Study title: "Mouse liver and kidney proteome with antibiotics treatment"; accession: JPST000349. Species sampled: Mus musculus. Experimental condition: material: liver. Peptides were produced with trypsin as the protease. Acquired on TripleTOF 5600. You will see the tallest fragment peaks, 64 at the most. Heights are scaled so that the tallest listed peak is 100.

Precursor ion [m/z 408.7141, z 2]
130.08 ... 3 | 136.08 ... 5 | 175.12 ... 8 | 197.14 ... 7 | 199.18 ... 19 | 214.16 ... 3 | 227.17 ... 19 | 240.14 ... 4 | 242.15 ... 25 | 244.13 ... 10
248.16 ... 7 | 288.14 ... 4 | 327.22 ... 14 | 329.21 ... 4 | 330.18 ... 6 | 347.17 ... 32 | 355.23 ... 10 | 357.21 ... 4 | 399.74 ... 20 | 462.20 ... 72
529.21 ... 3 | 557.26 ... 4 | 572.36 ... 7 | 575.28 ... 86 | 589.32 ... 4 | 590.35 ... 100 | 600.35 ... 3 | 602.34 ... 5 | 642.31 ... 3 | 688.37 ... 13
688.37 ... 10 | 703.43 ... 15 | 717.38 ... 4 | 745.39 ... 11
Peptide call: AGLLDGDR
Probability: 99%
Mods: none
Explained intensity: 56%
Bond coverage: 6 of 7
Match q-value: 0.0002
Species: Mus musculus
Fragment annotation:
y1	175.12
int LL-CO	199.18
int LL	227.17
b3	242.15
y5++	288.14
y3	347.17
b4	355.23
y4	462.20
y5-H2O	557.26
y5	575.28
b7	642.31
y6	688.37
y7	745.39